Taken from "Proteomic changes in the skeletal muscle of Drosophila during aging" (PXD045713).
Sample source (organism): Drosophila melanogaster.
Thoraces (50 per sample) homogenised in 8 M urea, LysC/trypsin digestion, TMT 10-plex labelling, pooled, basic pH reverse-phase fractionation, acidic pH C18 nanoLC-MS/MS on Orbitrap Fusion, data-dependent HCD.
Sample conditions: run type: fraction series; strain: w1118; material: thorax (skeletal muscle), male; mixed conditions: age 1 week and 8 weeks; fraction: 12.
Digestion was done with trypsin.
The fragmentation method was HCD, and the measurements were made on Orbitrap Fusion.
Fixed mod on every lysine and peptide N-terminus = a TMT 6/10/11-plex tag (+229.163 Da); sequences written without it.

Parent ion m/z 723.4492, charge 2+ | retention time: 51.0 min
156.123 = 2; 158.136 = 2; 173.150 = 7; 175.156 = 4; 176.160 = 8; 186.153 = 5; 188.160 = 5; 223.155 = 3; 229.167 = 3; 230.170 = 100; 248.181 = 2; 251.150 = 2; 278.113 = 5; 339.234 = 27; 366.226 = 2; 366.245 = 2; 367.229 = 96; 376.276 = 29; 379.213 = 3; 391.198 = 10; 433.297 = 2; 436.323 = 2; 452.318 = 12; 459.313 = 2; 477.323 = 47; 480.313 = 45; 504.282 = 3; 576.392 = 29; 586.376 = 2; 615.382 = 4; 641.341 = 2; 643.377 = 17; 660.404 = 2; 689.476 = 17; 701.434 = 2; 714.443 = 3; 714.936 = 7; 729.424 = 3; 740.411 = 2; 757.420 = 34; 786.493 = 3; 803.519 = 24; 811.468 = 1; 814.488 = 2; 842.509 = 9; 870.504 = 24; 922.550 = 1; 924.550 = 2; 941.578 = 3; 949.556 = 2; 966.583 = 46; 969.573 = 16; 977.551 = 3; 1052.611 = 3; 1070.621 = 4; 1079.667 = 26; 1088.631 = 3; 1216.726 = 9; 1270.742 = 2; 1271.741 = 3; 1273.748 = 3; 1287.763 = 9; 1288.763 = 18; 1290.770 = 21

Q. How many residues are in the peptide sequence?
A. 8 residues in total.

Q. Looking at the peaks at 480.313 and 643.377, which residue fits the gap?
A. The peaks are 163.064 apart, matching tyrosine (Y) with residue mass 163.063.

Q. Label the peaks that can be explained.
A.
m/z 230.17: cleaved tag
m/z 367.23: b1+
m/z 477.32: y2+
m/z 966.58: y6+
m/z 480.31: b2+
m/z 757.42: b4+
m/z 576.39: y3+
m/z 376.28: y1+
m/z 339.23: a1+
m/z 1079.67: y7+
m/z 870.50: b5+
m/z 803.52: y5+
m/z 643.38: b3+
m/z 689.48: y4+
m/z 969.57: b6+
m/z 452.32: a2+
m/z 391.20: IYN internal
m/z 842.51: a5+
m/z 714.94: parent-NH3++
m/z 278.11: YN internal
m/z 615.38: a3+
m/z 1070.62: b7+
m/z 941.58: a6+
m/z 729.42: a4+
m/z 786.49: y5-NH3+
m/z 379.21: b4++
m/z 1052.61: b7-H2O+
m/z 504.28: IYNL internal
m/z 714.44: parent-H2O++
m/z 949.56: y6-NH3+
m/z 459.31: y2-H2O+

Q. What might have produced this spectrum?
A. {"HIYNLVTK": "near certain, 99%"}

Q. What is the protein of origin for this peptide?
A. GH17661p (Targ2, Q961L8), residues 224 to 231 (other genes whose proteins hold it: 1).

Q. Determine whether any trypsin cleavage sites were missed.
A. Missed sites: 0.

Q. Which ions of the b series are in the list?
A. b1, b2, b3, b4, b5, b6 and b7.

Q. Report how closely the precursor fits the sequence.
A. The m/z calculates to 723.4477, so the error is +2.1 ppm.